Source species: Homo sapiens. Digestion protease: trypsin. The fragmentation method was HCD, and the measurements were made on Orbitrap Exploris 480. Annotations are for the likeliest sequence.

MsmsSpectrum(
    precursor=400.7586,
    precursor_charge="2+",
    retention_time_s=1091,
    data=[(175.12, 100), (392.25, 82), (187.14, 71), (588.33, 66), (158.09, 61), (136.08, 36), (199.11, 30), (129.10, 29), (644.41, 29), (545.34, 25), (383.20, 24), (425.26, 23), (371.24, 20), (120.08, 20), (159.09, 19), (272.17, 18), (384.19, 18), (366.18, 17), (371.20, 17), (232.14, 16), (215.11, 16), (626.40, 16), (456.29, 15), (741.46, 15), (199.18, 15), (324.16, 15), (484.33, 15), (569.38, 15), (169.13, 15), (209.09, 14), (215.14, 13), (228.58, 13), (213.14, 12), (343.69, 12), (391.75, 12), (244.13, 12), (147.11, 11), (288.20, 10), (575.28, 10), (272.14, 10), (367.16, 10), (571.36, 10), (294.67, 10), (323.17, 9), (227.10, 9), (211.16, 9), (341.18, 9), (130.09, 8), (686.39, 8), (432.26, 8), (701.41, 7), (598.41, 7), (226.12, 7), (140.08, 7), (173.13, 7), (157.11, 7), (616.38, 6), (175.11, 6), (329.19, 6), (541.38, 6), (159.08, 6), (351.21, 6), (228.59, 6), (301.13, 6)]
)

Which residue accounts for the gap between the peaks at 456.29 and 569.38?
A difference of 113.09 is observed; it matches leucine or isoleucine (L/I), residue mass 113.08.

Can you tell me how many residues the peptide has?
7 residues.

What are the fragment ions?
y1 +R (175.12) | y2 +G (232.14) | y4 +SL (432.26) | y5 +L (545.34) | y6 +V (644.41) | b4 (456.29) | b5 +L (569.38) | b6 +G (626.40) | y1-H2O (157.11) | y1-NH3 (158.09) | y2-NH3 (215.11) | a5 (541.38) | a6 (598.41) | p-H2O^2 (391.75) | p-NH3^2 (392.25)

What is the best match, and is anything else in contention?
RVLSLGR (prob. 0.99)

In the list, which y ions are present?
y1, y2, y4, y5 and y6.

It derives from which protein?
E3 ubiquitin-protein ligase TRIM56 (TRIM56, Q9BRZ2), residues 311 to 317.